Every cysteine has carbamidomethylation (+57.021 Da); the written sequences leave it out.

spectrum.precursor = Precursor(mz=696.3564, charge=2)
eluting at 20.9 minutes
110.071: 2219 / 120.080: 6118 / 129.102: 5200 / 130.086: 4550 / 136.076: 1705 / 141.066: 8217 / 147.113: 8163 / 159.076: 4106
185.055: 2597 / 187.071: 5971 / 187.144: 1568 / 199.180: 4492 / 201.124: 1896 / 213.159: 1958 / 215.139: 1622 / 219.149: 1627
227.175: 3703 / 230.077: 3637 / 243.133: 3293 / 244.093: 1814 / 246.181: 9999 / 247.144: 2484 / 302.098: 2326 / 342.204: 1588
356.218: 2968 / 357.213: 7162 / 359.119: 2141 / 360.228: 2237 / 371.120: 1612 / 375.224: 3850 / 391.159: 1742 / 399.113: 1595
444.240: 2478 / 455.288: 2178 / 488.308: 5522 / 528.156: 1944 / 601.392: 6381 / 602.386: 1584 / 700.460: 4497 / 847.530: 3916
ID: ADDNEFVLLEVK [confident, 99%]
Modified residues: none | Calculated monoisotopic mass: 1390.6980 Da | Precursor mass error: +0.2 ppm | Explained intensity: 83% | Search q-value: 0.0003 | Precursor neutral mass: 1390.698 Da
Fragment assignments: imm(F) (120.080), y1-H2O (129.102), y1-NH3 (130.086), y1 (147.113), a2 (159.076), b2 (187.071), LL-CO internal (199.180), VL internal (213.159), LE-CO internal (215.139), FV-CO internal (219.149), LL internal (227.175), DN internal (230.077), LE internal (243.133), NE internal (244.093), y2 (246.181), FV internal (247.144), b3 (302.098), LEV internal (342.204), LLE internal (356.218), y3-H2O (357.213), DNE internal (359.119), FVL internal (360.228), y3 (375.224), NEF internal (391.159), b4-NH3 (399.113), VLLE internal (455.288), y4 (488.308), b5-NH3 (528.156), y5 (601.392), y6 (700.460), y7 (847.530)

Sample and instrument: The enzyme used for digestion was trypsin. The peptide ions were fragmented by HCD; the mass spectrometer was Q Exactive.